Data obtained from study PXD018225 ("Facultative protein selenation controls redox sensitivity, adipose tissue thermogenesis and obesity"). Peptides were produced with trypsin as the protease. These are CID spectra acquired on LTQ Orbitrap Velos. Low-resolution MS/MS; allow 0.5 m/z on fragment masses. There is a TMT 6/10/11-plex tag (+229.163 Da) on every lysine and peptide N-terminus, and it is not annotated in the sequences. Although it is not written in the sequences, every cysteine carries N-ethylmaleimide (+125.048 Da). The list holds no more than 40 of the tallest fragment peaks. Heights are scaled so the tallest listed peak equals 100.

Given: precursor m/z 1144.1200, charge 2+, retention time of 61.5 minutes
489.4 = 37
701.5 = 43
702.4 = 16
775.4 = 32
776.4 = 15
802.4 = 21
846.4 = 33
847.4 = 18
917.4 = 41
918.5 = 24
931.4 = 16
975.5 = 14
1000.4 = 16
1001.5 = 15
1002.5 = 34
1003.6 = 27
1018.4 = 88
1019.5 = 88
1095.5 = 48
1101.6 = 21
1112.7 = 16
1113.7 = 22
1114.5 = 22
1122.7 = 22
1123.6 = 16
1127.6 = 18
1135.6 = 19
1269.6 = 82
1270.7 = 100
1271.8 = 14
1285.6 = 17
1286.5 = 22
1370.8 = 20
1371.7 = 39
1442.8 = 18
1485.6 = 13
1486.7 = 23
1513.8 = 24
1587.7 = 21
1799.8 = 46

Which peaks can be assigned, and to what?
1018.4 b_7, 1269.6 y_10, 701.5 y_4, 917.4 b_6, 489.4 y_2, 1002.5 y_7, 846.4 b_5, 775.4 b_4, 918.5 b_6 iso1, 802.4 y_5, 1101.6 y_8, 1370.8 y_11, 847.4 b_5 iso1, 1285.6 b_10, 1000.4 b_7-H2O, 931.4 y_6, 702.4 y_4 iso1, 776.4 b_4 iso1, 1485.6 b_12

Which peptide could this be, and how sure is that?
TEWEAATPAVAETPDIK
Reliability: almost certain, 99%
Other contenders: -

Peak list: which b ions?
b4, b5, b6, b7, b10 and b12.

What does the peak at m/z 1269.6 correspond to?
Peak m/z 1269.6 -> y_10: the last 10 residues (PAVAETPDIK), charge 1+.